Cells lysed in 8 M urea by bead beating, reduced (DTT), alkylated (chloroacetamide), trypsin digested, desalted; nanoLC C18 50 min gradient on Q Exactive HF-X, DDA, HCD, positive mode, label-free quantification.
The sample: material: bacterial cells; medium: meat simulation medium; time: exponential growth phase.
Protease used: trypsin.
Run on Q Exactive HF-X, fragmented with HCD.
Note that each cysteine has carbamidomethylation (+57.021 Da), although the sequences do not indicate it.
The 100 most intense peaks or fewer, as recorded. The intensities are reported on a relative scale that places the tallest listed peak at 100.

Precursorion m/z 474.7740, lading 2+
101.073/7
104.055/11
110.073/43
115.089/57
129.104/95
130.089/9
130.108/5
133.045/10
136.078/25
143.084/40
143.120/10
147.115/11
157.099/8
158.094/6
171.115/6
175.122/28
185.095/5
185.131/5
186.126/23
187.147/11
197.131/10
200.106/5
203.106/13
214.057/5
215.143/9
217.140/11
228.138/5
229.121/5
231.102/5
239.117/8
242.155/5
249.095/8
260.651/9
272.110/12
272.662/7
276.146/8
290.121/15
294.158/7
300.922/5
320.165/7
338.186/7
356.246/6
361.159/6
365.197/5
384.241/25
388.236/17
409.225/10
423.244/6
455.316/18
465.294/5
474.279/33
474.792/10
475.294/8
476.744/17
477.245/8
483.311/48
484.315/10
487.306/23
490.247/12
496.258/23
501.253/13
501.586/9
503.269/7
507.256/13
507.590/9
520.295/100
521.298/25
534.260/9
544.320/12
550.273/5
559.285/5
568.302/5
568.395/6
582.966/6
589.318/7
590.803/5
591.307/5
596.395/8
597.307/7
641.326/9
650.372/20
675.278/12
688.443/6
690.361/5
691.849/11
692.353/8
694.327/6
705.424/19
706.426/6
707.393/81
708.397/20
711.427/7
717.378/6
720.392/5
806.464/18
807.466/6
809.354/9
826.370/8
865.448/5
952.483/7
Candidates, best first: {"AAVGYVVNR": "near certain"}
PTMs: none | Formula: C42H69N13O12 | Calculated mass: 947.5189 Da | Explained intensity: 26% | Bonds covered: 6 of 8 | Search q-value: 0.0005 | Observed mass: 947.533 Da
Explained peaks: 115.089 a2 | 136.078 Y immonium | 143.084 b2 | 158.094 y1-NH3 | 175.122 y1 | 228.138 internal-AVG | 242.155 b3 | 320.165 internal-VGY | 388.236 y3 | 487.306 y4 | 650.372 y5 | 690.361 y6-NH3 | 707.393 y6 | 708.397 y6 13C | 806.464 y7 | 807.466 y7 13C